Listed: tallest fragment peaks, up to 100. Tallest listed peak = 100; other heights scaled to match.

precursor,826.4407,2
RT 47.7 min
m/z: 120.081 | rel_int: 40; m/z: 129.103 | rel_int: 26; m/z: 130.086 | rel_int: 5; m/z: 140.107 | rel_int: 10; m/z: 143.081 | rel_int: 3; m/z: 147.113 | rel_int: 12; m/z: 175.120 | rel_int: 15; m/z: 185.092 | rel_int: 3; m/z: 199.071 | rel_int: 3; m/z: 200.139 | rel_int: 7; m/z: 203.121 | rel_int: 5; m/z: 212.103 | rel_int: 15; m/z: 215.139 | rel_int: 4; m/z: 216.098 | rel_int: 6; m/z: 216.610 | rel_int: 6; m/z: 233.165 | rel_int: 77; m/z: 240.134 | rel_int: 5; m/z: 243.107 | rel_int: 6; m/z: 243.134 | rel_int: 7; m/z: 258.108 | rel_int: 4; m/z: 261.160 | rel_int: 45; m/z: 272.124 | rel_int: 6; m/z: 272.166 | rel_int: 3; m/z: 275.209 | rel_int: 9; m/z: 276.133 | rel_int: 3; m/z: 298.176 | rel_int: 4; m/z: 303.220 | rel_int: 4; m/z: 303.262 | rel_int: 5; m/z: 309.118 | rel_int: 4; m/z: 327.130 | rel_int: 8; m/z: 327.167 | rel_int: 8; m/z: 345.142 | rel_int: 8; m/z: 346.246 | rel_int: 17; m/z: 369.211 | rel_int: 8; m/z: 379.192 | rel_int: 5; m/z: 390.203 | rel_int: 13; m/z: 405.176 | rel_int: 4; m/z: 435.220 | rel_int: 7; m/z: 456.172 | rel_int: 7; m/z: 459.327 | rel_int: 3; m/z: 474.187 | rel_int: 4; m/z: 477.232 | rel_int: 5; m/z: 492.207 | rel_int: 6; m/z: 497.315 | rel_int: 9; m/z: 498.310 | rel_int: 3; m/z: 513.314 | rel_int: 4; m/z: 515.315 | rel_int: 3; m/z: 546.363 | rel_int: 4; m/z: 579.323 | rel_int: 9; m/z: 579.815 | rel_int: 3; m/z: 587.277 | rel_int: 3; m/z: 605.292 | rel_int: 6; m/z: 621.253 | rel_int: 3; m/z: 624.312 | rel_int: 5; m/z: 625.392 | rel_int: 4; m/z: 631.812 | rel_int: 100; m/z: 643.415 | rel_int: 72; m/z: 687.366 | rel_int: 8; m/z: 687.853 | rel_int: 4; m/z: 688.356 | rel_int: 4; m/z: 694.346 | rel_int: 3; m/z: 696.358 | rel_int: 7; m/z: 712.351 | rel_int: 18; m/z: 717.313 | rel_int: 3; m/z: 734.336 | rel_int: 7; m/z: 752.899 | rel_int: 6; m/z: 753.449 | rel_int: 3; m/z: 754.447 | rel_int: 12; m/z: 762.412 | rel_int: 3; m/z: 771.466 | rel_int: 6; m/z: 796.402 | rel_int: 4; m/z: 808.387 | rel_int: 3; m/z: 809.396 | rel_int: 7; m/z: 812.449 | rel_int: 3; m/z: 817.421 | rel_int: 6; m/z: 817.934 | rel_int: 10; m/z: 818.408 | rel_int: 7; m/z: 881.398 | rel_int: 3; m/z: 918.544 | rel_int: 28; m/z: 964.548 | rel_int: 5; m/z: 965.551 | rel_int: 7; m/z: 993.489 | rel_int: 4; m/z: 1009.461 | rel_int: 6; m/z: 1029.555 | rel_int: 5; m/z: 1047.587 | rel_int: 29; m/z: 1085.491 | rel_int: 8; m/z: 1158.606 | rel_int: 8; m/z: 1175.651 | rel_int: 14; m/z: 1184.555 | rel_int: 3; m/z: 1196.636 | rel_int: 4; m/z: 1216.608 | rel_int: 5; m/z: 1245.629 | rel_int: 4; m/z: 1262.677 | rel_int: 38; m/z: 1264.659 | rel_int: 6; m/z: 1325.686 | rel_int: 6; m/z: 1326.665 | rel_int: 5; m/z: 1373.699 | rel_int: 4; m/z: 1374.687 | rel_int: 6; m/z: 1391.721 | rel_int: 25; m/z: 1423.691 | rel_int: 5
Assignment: FLESQEFQPSIAKK [secure, 99%]
Measured neutral mass: 1650.867 Da
Order not fixed by the main ion series: none
Interpreted peaks: 120.08 (imm. F), 129.10 (y_1-18), 130.09 (y_1-17), 147.11 (y_1), 185.09 (int(PS)), 200.14 (int(AK)), 215.14 (int(LE-28)), 216.10 (int(SQ)), 233.17 (a_2), 243.13 (int(LE)), 258.11 (int(QE)), 261.16 (b_2), 275.21 (y_2), 276.13 (int(FQ)), 298.18 (int(PSI)), 327.13 (int(ESQ-18)), 345.14 (int(ESQ)), 346.25 (y_3), 369.21 (int(PSIA)), 390.20 (b_3), 405.18 (int(QEF)), 459.33 (y_4), 474.19 (int(ESQE)), 477.23 (b_4), 492.21 (int(SQEF)), 546.36 (y_5), 579.32 (y_10-18^2+), 579.82 (y_10-17^2+), 587.28 (b_5-18), 605.29 (b_5), 643.42 (y_6), 687.37 (y_12-18^2+), 687.85 (y_12-17^2+), 688.36 (y_12-17^2+ isotope), 696.36 (y_12^2+), 717.31 (b_6-17), 734.34 (b_6), 752.90 (y_13^2+), 754.45 (y_7-17), 771.47 (y_7), 817.93 (precursor-17^2+), 881.40 (b_7), 918.54 (y_8), 1009.46 (b_8), 1047.59 (y_9), 1158.61 (y_10-17), 1175.65 (y_10), 1262.68 (y_11), 1373.70 (y_12-18), 1374.69 (y_12-17), 1391.72 (y_12)

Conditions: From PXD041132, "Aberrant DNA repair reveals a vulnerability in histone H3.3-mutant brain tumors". The specimen is from Homo sapiens. The enzyme used for digestion was trypsin. These are HCD spectra acquired on Q Exactive HF.